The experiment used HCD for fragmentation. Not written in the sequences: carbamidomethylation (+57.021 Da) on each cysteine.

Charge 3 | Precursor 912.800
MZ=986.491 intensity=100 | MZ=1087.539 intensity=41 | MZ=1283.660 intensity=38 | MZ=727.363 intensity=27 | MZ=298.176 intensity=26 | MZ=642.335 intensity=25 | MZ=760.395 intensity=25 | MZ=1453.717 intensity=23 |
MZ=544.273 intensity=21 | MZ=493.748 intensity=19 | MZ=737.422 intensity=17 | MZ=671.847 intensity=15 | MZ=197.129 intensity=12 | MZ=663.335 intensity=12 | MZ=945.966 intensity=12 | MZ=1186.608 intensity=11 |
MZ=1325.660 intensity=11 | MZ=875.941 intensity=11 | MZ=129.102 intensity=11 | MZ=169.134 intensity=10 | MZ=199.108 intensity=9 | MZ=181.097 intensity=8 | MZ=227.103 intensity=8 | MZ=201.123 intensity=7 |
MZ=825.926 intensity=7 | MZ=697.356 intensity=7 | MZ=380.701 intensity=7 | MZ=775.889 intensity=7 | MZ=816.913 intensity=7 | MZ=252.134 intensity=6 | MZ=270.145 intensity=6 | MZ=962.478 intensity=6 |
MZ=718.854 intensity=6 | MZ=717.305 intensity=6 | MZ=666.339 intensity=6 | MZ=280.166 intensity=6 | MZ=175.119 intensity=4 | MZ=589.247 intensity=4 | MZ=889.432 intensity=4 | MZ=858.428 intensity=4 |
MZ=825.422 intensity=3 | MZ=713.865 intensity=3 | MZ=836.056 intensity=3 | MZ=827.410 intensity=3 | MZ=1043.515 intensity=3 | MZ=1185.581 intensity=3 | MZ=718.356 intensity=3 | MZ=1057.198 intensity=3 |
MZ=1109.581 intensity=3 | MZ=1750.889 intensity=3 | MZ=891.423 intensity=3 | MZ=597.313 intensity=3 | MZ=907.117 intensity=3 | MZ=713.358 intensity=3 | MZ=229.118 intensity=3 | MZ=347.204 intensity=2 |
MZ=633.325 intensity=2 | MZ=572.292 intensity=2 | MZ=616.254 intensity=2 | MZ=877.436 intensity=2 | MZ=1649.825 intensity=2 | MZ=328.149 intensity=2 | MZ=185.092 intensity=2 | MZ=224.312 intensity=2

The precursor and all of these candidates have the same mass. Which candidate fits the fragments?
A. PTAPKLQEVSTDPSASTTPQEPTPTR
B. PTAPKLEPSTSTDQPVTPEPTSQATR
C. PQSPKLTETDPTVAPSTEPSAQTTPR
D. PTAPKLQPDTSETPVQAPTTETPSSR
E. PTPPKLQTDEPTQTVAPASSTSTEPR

It's B: PTAPKLEPSTSTDQPVTPEPTSQATR.

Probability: 90%
Peak identities:
169.134 → int PV-CO
175.119 → y1+
181.097 → b2-H2O+
185.092 → int PS
197.129 → int PV
199.108 → b2+
201.123 → int VT
227.103 → int EP
252.134 → b3-H2O+
270.145 → b3+
280.166 → int PVT-H2O
298.176 → int PVT
328.149 → int TPE
347.204 → y3+
380.701 → y7++
493.748 → y9++
544.273 → y10++
589.247 → int PSTSTD
633.325 → y12-H2O++
642.335 → y12++
697.356 → y13-H2O++
718.356 → b14-H2O++
718.854 → b14-NH3++
727.363 → b14++
737.422 → b7+
760.395 → y7+
775.889 → b15++
816.913 → b16-NH3++
825.422 → b16++
875.941 → b17++
889.432 → y8+
907.117 → precursor-NH3+++
986.491 → y9+
1087.539 → y10+
1109.581 → b11+
1186.608 → y11+
1283.660 → y12+
1325.660 → b13+
1453.717 → b14+
1649.825 → b16+
1750.889 → b17+